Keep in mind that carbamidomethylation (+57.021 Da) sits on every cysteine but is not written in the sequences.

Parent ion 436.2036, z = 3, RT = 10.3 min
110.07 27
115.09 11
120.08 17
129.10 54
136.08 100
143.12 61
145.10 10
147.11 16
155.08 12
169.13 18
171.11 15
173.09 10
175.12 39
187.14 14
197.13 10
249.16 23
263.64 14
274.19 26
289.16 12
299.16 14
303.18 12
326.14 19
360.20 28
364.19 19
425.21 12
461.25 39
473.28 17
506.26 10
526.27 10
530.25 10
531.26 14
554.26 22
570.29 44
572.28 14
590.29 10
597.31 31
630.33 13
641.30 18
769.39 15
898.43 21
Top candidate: TSHVEYETANR
Certainty: very strong, 99%
PTMs: none
Chemical formula: C54H83N17O21
Precursor neutral mass: 1305.589 Da
Fragment matches: 110.07 = H immonium; 136.08 = Y immonium; 175.12 = y1; 289.16 = y2; 326.14 = b3; 360.20 = y3; 425.21 = b4; 461.25 = y4; 554.26 = b5; 572.28 = y5-18; 590.29 = y5

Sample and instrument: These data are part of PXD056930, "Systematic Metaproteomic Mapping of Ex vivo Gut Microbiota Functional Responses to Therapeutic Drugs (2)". The study tests how 312 therapeutic compounds affect the metaproteomes of six ex vivo cultured human gut microbiota, looking at functional redundancy and antimicrobial resistance proteins. This deposit holds two label-free runs from the drug-screen plates. Conditions of this sample: organism: human gut metagenome; material: feces (ex vivo cultured gut microbiota). Proteins were cut into peptides with trypsin. Acquisition details: instrument Orbitrap Exploris 480, fragmentation HCD.